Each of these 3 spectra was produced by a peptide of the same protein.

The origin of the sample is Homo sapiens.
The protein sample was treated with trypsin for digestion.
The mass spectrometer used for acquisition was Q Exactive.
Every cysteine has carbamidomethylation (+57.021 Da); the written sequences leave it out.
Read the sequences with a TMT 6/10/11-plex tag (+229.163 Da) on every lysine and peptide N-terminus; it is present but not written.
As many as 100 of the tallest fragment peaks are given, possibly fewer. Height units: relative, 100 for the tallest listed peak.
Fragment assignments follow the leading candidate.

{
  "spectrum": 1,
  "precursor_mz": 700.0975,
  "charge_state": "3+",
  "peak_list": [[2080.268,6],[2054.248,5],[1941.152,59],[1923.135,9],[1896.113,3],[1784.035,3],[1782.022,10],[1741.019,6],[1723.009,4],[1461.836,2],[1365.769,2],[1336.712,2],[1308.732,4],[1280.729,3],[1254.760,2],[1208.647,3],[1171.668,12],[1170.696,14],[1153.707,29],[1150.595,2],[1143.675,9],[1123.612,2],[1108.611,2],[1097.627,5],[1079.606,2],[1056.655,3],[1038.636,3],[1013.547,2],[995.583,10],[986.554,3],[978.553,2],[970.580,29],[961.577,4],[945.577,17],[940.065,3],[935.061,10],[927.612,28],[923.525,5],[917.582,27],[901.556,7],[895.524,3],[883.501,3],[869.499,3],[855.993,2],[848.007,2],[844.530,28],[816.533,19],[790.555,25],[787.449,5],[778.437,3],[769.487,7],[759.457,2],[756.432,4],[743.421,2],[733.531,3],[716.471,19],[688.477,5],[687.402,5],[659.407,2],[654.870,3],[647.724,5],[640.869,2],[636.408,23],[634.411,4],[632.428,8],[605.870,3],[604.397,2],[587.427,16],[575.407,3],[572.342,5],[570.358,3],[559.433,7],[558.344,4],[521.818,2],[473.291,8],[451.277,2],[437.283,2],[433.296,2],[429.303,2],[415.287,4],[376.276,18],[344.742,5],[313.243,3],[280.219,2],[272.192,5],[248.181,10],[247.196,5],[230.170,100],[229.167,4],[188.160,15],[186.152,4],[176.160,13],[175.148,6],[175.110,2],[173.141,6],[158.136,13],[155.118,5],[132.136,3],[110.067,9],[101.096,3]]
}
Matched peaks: 230.17 intact tag, 376.28 y1, 473.29 b4^2, 521.82 b5^2, 559.43 a1, 587.43 b1, 654.87 b7^2, 688.48 a2, 716.47 b2, 733.53 y2, 756.43 y9^2, 778.44 PEHGK internal, 790.56 y3, 816.53 a3, 844.53 b3, 917.58 a4, 927.61 y4, 945.58 b4, 1038.64 y5-H2O, 1056.66 y5, 1143.68 a6, 1153.71 y6, 1171.67 b6, 1254.76 y7, 1280.73 a7, 1308.73 b7, 1723.01 b9
Peptide call: KEQTPEHGKK (0.99)

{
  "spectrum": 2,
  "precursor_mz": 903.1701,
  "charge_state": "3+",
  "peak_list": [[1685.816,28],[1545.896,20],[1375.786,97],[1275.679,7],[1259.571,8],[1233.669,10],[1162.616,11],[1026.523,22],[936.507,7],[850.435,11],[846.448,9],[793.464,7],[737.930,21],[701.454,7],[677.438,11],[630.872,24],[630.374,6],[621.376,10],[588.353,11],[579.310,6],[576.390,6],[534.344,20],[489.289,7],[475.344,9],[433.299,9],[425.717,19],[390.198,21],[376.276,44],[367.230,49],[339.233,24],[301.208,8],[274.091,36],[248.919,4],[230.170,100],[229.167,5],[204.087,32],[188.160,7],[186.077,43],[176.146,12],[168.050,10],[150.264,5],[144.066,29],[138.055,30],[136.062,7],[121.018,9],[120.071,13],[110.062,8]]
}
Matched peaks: 230.17 intact tag, 376.28 y1, 475.34 y2, 489.29 b3, 576.39 y3, 588.35 b4, 630.87 b8^2, 677.44 y4, 737.93 b10^2, 936.51 y7, 1162.62 y9, 1233.67 y10, 1375.79 b9, 1545.90 b11
Peptide call: TASVLSKDDVAPESGDTTVK (0.99)

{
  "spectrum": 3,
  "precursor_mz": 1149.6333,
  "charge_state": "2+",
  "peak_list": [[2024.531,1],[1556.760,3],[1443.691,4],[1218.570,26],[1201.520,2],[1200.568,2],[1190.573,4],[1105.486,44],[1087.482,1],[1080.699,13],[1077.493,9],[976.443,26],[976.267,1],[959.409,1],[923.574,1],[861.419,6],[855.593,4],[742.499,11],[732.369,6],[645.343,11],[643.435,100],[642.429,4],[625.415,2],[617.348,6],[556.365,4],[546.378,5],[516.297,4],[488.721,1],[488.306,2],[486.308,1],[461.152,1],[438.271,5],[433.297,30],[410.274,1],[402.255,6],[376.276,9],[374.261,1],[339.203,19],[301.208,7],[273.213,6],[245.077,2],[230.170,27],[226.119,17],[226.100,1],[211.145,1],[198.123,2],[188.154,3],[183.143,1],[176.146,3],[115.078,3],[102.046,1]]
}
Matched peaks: 198.12 PQ-CO internal, 211.15 IP internal, 226.12 PQ internal, 230.17 intact tag, 245.08 ED internal, 273.21 a1, 301.21 b1, 339.20 IPQ internal, 374.26 a2, 376.28 y1, 402.26 b2, 433.30 y2, 438.27 PQLV internal, 461.15 ESED internal, 488.31 a3, 516.30 b3, 546.38 y3, 617.35 a4, 643.44 y4, 645.34 b4, 732.37 b5, 742.50 y5, 855.59 y6, 861.42 b6, 959.41 b7-NH3, 976.44 b7, 1077.49 a8, 1080.70 y8, 1087.48 b8-H2O, 1105.49 b8, 1190.57 a9, 1200.57 b9-H2O, 1218.57 b9, 1443.69 b11, 1556.76 b12
Peptide call: ATNESEDEIPQLVPIGK (0.99)

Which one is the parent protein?
Ribosomal L1 domain-containing protein 1 (RSL1D1, O76021).

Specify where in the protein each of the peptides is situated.
TASVLSKDDVAPESGDTTVK (312-331), KEQTPEHGKK (337-346), ATNESEDEIPQLVPIGK (357-373).

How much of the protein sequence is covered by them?
Of 490 residues, they cover 47 (10%).